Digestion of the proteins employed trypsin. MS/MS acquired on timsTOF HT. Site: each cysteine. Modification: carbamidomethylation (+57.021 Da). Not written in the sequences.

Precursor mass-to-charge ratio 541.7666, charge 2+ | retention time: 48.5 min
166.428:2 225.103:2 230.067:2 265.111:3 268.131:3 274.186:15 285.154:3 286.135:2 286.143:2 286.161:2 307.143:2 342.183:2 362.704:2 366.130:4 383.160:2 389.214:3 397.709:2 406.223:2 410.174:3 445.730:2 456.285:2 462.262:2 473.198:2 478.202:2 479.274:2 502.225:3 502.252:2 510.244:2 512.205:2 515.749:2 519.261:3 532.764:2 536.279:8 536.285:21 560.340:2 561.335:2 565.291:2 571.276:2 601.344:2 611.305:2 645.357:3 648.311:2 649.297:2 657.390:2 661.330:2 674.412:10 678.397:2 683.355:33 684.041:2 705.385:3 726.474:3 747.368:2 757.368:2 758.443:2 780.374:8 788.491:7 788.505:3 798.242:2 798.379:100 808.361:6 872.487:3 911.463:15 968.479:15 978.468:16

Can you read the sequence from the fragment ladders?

Precursor m/z = 541.7666, charge = 2+, neutral mass = 1081.519 Da.

Here is the y series, read from the C-terminus and starting from water plus a proton (19.018):
y2 274.186: +255.168 = a gap consistent with R + V
y3 389.214: +115.028 = D
y4 536.285: +147.071 = F
y5 683.355: +147.070 = F
y6 798.379: +115.024 = D
y7 911.463: +113.084 = L/I
y8 968.479: +57.016 = G
The gap from the last y ion to the whole peptide (MH+) is 114.05, which corresponds to N

Sequence with mass gaps: NGLDFFD{255.168}. Any L could be I.

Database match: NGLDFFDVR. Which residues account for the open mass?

VR accounts for the 255.168 gap (calc. 255.170).
Total: 1081.519 Da calculated, 1081.519 Da from the precursor.

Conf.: almost certain
Assignments:
m/z 274.186: y2
m/z 389.214: y3
m/z 536.285: y4
m/z 683.355: y5
m/z 342.183: y5(2+)
m/z 798.379: y6
m/z 911.463: y7
m/z 968.479: y8
m/z 285.154: b3
m/z 519.261: y4-NH3
m/z 780.374: y6-H2O
m/z 268.131: b3-NH3
m/z 383.160: b4-NH3
m/z 532.764: p-H2O(2+)
m/z 410.174: int DFF